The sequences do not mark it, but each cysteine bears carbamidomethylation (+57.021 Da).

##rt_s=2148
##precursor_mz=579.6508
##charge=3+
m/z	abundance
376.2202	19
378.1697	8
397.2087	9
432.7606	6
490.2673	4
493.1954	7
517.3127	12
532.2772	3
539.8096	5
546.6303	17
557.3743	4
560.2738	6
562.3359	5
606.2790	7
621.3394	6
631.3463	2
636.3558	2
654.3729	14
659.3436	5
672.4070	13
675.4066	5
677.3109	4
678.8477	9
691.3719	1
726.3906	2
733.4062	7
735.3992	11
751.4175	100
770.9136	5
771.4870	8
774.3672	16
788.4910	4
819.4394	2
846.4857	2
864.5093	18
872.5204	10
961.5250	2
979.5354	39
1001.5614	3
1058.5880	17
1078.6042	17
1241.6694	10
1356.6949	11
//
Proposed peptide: VPALDYVDIPHTQIR
Confidence: very strong, 99%
Modifications: none; Monoisotopic mass: 1735.9257 Da; Error: +2.8 ppm; Backbone bonds with an ion: 11 of 14; Stretches of unproven order: T12-R15
Assignments: y6 (751.4175), y8 (979.5354), y6++ (376.2202), y7 (864.5093), y9 (1078.6042), y14+++ (546.6303), y5 (654.3729), y4 (517.3127), y12++ (735.3992), y11 (1356.6949), y10 (1241.6694), internal PALD (397.2087), y11++ (678.8477), internal DYV (378.1697), y6-H2O (733.4062), internal DYVD (493.1954), y10++ (621.3394), y7++ (432.7606), internal PALDY (560.2738), y9++ (539.8096), y13++ (770.9136), b6 (659.3436), y8++ (490.2673), a6 (631.3463), y8-H2O (961.5250), y14++ (819.4394), y12-H2O++ (726.3906), y5-H2O (636.3558)

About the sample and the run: Species sampled: Arabidopsis thaliana. Protein cleavage by trypsin. The instrument was Q Exactive.